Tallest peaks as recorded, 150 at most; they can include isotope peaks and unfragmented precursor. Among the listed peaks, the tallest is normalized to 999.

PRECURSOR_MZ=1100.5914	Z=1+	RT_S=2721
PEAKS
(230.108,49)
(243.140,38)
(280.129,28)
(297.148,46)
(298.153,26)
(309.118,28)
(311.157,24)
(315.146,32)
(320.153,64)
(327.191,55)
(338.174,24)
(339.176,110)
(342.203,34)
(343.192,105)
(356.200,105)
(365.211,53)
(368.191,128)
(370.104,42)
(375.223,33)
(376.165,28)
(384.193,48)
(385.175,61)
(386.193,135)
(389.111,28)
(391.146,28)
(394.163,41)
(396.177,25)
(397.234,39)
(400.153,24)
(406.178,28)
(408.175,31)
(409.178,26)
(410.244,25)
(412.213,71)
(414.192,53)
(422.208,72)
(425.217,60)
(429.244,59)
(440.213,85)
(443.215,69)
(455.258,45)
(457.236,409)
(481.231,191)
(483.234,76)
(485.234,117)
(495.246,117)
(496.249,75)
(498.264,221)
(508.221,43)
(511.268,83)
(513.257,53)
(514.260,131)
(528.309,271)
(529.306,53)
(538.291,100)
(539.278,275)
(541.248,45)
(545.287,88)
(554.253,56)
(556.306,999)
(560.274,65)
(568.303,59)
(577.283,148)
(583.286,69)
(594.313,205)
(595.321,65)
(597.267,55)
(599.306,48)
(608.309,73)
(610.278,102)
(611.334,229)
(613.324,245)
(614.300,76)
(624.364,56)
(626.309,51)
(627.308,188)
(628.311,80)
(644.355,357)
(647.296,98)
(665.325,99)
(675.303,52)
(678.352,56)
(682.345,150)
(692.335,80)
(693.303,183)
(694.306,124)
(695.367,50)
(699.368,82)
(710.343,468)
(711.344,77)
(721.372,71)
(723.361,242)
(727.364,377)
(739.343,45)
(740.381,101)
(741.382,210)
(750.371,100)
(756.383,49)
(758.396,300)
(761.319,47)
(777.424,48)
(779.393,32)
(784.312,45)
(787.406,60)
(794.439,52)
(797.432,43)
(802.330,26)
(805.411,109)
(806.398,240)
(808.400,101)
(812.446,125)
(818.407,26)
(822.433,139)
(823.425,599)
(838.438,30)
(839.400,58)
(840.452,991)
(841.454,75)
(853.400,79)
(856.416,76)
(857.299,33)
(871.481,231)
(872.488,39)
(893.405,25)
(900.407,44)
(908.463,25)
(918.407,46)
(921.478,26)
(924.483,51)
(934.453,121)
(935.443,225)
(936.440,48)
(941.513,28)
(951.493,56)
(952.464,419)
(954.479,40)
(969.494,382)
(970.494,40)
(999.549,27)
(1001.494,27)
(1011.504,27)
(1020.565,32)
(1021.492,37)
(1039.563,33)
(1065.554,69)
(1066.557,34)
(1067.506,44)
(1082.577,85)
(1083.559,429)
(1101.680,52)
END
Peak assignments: 230.108 = b2, 343.192 = b3, 385.175 = internal-NVGN, 414.192 = internal-GNLE, 429.244 = a4, 455.258 = internal-QINV, 457.236 = b4, 528.309 = a5, 529.306 = a5 M+1, 538.291 = b5-H2O, 539.278 = b5-NH3, 545.287 = y5, 556.306 = b5, 613.324 = b6, 644.355 = y6, 699.368 = a7, 710.343 = b7-NH3, 711.344 = b7-NH3 M+1, 727.364 = b7, 740.381 = y7-H2O, 758.396 = y7, 812.446 = a8, 822.433 = b8-H2O, 823.425 = b8-NH3, 840.452 = b8, 841.454 = b8 M+1, 871.481 = y8, 872.488 = y8 M+1, 951.493 = b9-H2O, 952.464 = b9-NH3, 969.494 = b9, 970.494 = b9 M+1, 999.549 = y9, 1082.577 = prec-H2O, 1083.559 = prec-NH3
Candidate peptides:
1. TQINVGNLEL	0.99
Chemical formula: C47H81N13O17 | Share of listed intensity explained: 50% | Bonds covered: 9 of 9 | Source protein: Probable ATP-dependent RNA helicase DDX17 (DDX17, Q92841) | Location: 375-384 | Protein's organism: Homo sapiens | Precursor neutral mass: 1099.584 Da | Stretches of unproven order: none

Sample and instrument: Organism: Homo sapiens. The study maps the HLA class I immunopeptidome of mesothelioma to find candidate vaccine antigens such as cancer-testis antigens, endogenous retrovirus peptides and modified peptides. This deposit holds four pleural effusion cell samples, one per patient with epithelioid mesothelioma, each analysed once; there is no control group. Pleural effusion cells lysed; HLA class I complexes immunoprecipitated with W6/32 on Protein A resin, eluted with 10% acetic acid, filtered through a 5 kDa cutoff; Evosep One Whisper 20 SPD, timsTOF Pro 2 DDA with iRT peptides. Which protease was used? None; the peptides were measured undigested. MS instrument: Bruker Daltonics timsTOF series.